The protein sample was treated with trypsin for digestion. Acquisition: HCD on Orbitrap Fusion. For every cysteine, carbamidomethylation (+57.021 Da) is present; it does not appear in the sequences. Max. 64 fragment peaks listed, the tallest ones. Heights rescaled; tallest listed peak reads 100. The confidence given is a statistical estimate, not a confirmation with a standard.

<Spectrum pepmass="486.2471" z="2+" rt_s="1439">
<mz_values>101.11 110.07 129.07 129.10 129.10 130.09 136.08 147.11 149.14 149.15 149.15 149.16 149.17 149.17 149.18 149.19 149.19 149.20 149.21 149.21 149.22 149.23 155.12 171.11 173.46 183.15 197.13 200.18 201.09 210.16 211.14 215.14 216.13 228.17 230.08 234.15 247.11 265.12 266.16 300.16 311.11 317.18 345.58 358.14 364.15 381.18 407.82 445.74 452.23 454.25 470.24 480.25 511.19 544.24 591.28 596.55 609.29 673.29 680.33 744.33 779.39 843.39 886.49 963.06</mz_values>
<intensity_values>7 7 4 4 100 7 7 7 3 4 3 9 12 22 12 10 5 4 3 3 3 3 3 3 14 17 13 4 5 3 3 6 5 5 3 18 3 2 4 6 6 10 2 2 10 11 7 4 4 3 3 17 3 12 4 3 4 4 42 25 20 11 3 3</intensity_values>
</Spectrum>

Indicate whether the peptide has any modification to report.
Yes, it has oxidation on M6.

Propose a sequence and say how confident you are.
#1 KVAEYM[+15.9949]SK	0.99

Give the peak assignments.
a1 at 101.11, y1-H2O at 129.10, y1-NH3 at 130.09, Y immonium at 136.08, y1 at 147.11, a2 at 200.18, b2-H2O at 210.16, b2-NH3 at 211.14, y2-H2O at 216.13, b2 at 228.17, y2 at 234.15, int. VAE at 300.16, y3-CH4SO at 317.18, y3-NH3 at 364.15, y3 at 381.18, parent-CH4SO++ at 454.25, y4-CH4SO at 480.25, int. AEYM[+15.9949] at 511.19, y4 at 544.24, y5-CH4SO at 609.29, y5 at 673.29, y6-CH4SO at 680.33, y6 at 744.33, y7-CH4SO at 779.39, y7 at 843.39

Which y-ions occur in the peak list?
y1, y2, y3, y4, y5, y6 and y7.

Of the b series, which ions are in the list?
b2.